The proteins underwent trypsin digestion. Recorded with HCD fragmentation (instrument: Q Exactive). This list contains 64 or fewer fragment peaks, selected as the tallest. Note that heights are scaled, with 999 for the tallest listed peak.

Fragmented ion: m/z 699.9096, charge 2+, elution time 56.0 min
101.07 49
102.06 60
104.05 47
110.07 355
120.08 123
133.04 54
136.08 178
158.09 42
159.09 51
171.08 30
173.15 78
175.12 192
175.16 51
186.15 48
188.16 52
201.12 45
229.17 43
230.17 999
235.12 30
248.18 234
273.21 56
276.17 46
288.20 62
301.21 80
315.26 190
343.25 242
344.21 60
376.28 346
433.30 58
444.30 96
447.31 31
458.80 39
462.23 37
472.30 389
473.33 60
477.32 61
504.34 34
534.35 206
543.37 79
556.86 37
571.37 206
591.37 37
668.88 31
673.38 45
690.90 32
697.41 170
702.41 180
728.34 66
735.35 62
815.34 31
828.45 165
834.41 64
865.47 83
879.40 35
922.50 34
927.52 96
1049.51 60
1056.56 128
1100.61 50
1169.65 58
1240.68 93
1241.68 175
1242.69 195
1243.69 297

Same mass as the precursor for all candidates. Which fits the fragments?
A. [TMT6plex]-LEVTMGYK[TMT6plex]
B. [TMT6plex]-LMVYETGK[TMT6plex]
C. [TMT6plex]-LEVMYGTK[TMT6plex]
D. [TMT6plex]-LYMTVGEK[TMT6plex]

[TMT6plex]-LEVMYGTK[TMT6plex], labeled C.

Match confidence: near certain, 99%
Peak identities: 376.28 [y1]; 477.32 [y2]; 534.35 [y3]; 697.41 [y4]; 828.45 [y5]; 927.52 [y6]; 1056.56 [y7]; 343.25 [b1]; 472.30 [b2]; 571.37 [b3]; 702.41 [b4]; 865.47 [b5]; 922.50 [b6]; 315.26 [a1]; 444.30 [a2]; 543.37 [a3]; 690.90 [precursor-H2O++]; 102.06 [Imm-E]; 104.05 [Imm-M]; 136.08 [Imm-Y]; 230.17 [whole tag]